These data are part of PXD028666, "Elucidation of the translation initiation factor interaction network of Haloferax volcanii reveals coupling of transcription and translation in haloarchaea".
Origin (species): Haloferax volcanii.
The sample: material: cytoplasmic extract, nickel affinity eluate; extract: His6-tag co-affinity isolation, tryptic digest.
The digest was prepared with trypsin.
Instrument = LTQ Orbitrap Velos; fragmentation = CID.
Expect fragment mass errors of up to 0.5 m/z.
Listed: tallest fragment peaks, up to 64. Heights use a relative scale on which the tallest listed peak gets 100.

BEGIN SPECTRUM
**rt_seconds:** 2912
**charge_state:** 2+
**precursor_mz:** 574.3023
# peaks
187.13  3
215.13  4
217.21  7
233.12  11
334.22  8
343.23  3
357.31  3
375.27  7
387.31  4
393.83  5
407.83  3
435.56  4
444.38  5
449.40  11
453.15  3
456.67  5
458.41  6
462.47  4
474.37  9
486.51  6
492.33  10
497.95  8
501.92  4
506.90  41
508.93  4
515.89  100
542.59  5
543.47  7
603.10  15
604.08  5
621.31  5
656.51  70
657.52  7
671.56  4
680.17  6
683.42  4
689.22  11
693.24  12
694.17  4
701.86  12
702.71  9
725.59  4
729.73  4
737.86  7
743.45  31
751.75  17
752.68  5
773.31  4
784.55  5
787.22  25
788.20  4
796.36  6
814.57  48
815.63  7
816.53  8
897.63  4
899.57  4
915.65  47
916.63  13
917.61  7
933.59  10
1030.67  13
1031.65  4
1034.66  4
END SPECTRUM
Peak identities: y2 +DV (233.12), y3 +T (334.22), y5 +SA (492.33), y9 (933.59), y10 +T (1034.66), b4 (486.51), b5 +G (543.47), b6 +L (656.51), b7 +S (743.45), b8 +A (814.57), b9 +T (915.65), b10 +D (1030.67), b10 2+ (515.89), y4-H2O (387.31), y5-H2O (474.37), b7-H2O (725.59), b9-H2O (897.63), b9-H2O 2+ (449.40), b10-H2O 2+ (506.90), b6 13C (657.52), b8 13C (815.63), b9 13C (916.63), b10 13C (1031.65)
Best candidate: ITDRGLSATDV
Assignment confidence: 99%
Mods: none
Molecular formula: C47H82N14O19
Calculated monoisotopic mass: 1146.5881 Da
Cleavages seen: 9 of 10
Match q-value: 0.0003
Precursor neutral mass: 1146.590 Da
Order taken from the database: D3-R4